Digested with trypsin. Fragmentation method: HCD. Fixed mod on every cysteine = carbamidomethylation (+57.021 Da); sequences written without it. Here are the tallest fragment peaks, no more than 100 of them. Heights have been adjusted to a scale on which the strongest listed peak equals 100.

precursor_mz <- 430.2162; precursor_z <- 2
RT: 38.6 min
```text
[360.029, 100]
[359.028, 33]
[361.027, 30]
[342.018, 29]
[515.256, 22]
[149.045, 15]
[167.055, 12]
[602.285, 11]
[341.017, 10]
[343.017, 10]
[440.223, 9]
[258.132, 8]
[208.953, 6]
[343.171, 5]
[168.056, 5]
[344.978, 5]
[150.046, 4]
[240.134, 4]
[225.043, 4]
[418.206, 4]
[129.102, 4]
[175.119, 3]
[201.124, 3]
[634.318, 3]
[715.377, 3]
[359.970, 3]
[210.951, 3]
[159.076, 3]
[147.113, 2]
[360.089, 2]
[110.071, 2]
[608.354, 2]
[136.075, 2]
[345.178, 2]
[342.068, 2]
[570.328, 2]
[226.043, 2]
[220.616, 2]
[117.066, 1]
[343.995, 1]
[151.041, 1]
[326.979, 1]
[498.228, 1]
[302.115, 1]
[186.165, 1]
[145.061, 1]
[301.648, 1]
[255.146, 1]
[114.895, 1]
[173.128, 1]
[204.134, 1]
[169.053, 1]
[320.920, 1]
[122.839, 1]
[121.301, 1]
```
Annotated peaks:
175.119: y(1)
418.206: y(4)
515.256: y(5)
258.132: y(5) 2+
602.285: y(6)
301.648: y(6) 2+
715.377: y(7)
145.061: b(2)
345.178: b(4)
343.171: y(3)-H2O
498.228: y(5)-NH3
240.134: b(3)-H2O
117.066: a(2)
Hits:
#1 GSLSPGGER, 99%
Modified residues: none | Elemental formula: C34H58N12O14 | Calculated mass: 858.4195 Da | Measured neutral mass: 858.418 Da